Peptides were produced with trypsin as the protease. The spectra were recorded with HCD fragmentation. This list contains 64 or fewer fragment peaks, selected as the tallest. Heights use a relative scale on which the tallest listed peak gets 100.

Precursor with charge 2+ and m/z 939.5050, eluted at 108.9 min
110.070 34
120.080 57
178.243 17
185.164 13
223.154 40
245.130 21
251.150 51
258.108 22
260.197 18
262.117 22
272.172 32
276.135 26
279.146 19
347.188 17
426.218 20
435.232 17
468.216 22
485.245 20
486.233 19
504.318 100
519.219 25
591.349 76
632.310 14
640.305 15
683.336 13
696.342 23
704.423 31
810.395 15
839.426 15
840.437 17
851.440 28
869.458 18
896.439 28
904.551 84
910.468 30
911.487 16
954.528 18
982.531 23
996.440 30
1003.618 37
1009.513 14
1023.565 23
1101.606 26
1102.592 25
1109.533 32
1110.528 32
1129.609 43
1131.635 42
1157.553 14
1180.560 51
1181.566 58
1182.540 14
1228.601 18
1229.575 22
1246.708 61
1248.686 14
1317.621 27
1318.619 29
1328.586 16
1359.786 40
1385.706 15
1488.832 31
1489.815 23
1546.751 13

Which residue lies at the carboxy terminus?
Lysine, symbol K.

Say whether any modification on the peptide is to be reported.
No modifications to list.

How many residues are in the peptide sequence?
The peptide is 17 residues long.

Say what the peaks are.
120.080 [immonium F], 260.197 [y(2)], 262.117 [b(3)], 504.318 [y(4)], 519.219 [b(5)], 591.349 [y(5)], 904.551 [y(8)], 1003.618 [y(9)], 1157.553 [b(11)-NH3], 1246.708 [y(11)], 1359.786 [y(12)], 1488.832 [y(13)]

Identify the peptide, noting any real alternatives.
GGFQELDQVSLLSPFLK (99%)
Looks chimeric with: HLNMTVAELFLDIHAIYEEQQGSR [z=3] - 251.150 [b(2)], 996.440 [y(8)], 1009.513 [b(9)], 1180.560 [y(10)], 1317.621 [y(11)]